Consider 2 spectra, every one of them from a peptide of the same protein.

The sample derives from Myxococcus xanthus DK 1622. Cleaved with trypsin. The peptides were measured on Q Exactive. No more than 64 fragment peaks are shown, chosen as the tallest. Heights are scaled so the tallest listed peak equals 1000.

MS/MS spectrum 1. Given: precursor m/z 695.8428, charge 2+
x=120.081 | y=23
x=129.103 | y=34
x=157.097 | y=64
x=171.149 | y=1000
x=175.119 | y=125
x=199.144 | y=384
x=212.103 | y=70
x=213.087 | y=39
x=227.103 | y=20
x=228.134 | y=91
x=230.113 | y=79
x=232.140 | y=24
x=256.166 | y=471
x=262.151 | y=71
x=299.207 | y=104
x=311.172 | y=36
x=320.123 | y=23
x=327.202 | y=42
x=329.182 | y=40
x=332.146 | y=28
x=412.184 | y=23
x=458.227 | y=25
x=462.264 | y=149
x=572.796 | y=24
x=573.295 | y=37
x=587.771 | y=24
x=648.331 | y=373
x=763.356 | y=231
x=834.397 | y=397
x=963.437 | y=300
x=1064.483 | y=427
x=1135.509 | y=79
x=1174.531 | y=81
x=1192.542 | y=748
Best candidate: VVGATEADGESLSR (confidence 99%)
Marked peaks: 129.103 (internal VG-CO), 157.097 (internal VG), 171.149 (a2), 175.119 (y1), 199.144 (b2), 212.103 (internal GAT-H2O), 228.134 (internal VGA), 230.113 (internal GAT), 256.166 (b3), 262.151 (y2), 299.207 (a4), 327.202 (b4), 329.182 (internal VGAT), 462.264 (y4), 573.295 (y5-H2O), 587.771 (y12-H2O²⁺), 648.331 (y6), 763.356 (y7), 834.397 (y8), 963.437 (y9), 1064.483 (y10), 1174.531 (y12-H2O), 1192.542 (y12)

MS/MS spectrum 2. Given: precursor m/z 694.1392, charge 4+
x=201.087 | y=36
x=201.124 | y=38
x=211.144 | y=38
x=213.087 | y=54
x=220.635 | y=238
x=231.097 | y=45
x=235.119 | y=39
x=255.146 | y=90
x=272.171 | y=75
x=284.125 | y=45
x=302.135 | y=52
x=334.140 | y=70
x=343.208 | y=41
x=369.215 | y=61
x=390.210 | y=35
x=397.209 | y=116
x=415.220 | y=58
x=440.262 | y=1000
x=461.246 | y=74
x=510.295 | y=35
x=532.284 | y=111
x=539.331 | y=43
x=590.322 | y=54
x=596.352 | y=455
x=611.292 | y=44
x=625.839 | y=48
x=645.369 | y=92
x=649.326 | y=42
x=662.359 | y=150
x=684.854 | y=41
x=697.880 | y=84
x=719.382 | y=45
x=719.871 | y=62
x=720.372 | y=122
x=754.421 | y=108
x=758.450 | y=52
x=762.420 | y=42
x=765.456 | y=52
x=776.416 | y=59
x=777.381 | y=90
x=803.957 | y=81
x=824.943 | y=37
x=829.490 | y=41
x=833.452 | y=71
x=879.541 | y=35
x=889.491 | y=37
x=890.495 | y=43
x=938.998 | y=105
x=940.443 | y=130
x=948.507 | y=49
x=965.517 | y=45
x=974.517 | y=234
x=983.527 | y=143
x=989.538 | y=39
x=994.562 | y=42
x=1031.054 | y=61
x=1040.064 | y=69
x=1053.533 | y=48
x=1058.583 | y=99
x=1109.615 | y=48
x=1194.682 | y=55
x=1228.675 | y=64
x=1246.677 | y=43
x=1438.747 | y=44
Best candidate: ETALLPHGNSLLPVHSLDALVGVPAPR (confidence 99%)
Marked peaks: 201.124 (internal SL), 211.144 (internal LP), 213.087 (b2-H2O), 220.635 (y4²⁺), 231.097 (b2), 235.119 (internal PH), 255.146 (y2-NH3), 272.171 (y2), 284.125 (b3-H2O), 302.135 (b3), 343.208 (y3), 397.209 (b4-H2O), 415.220 (b4), 440.262 (y4), 510.295 (b5-H2O), 539.331 (y5), 596.352 (y6), 762.420 (b7), 824.943 (b16-H2O²⁺), 879.541 (y9), 890.495 (b17²⁺), 938.998 (b18-H2O²⁺), 974.517 (b19-H2O²⁺), 983.527 (b19²⁺), 994.562 (y10), 1031.054 (b20-H2O²⁺), 1040.064 (b20²⁺), 1194.682 (y12), 1228.675 (b12-H2O), 1246.677 (b12)

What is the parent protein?
Chemotaxis protein CheA (difE, Q1CXR4).

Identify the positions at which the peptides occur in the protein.
VVGATEADGESLSR (747-760), ETALLPHGNSLLPVHSLDALVGVPAPR (763-789).

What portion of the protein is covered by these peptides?
Of 857 residues, they cover 41 (5%).